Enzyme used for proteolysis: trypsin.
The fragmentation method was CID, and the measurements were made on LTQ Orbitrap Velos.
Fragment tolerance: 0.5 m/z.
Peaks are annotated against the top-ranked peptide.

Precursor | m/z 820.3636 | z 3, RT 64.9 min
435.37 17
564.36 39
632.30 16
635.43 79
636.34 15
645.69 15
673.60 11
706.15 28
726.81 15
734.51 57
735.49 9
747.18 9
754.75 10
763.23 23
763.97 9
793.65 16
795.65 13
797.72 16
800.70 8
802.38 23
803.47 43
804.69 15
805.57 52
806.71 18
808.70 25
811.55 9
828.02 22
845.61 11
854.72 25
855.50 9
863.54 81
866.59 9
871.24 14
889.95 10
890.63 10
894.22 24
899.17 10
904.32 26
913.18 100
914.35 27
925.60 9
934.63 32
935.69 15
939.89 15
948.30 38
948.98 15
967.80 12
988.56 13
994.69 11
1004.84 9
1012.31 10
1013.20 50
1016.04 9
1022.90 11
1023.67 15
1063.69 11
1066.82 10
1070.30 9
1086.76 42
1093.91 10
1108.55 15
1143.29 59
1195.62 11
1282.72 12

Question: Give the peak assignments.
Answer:
- y3, 435.37
- y4, 564.36
- b5, 632.30
- y5, 635.43
- y5 isotope, 636.34
- y6, 734.51
- y6 isotope, 735.49
- y14++, 797.72
- y7, 805.57
- y7 isotope, 806.71
- b14++, 828.02
- b15++, 863.54
- y15++, 871.24
- b16++, 913.18
- y8, 934.63
- y8 isotope, 935.69
- b17++, 948.30
- b18++, 1013.20
- y9, 1063.69
- b19++, 1086.76
- b9, 1108.55
- b20++, 1143.29
- b10, 1195.62

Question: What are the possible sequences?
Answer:
1. YASYFSM(+15.99)QNSSNEEAVAEFLR - near certain, 99%

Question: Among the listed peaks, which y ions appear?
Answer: y3, y4, y5, y6, y7, y8, y9, y14 and y15.

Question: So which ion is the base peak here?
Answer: mz=913.18; ion=b16++; description=the first 16 residues (YASYFSMQNSSNEEAV), charge 2+

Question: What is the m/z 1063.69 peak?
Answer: m/z 1063.69 is y9: the last 9 residues (EEAVAEFLR), charge 1+.